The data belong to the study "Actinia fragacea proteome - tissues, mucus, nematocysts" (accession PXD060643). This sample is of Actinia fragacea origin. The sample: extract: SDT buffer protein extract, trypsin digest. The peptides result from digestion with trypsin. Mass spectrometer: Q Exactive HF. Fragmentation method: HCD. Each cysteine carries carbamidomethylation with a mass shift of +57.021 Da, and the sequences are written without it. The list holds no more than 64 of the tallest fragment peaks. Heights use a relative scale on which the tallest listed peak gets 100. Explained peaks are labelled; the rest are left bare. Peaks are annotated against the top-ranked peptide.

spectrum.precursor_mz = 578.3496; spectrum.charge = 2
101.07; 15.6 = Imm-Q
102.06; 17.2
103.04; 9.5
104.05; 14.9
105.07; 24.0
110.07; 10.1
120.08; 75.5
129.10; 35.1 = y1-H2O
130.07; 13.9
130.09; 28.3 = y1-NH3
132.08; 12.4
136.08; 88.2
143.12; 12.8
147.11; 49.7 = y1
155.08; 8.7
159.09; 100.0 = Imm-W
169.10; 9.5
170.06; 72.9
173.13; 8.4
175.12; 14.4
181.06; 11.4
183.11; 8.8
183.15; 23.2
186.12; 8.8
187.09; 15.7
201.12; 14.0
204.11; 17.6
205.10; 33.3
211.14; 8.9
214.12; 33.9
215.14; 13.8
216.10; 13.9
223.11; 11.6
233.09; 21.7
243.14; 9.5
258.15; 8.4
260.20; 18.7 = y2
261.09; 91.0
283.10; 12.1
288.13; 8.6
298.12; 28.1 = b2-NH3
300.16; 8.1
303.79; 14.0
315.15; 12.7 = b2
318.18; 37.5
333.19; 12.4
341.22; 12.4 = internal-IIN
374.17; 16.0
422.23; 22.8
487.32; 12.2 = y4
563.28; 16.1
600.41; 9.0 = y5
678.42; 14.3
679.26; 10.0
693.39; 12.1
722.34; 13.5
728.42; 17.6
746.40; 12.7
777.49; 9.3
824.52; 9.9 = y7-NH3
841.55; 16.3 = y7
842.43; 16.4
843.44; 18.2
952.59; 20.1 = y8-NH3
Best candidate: WQQIINLIK (99%)
Chemical formula: C55H90N14O13
Mass error: +3.0 ppm
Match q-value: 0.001
Protein: Uncharacterized protein LOC116307005 (LOC116307005, A0A6P8J4T9)
Position in protein: 5406-5414
Residues the ladder does not order: W1-Q2, Q3-I4, N6-L7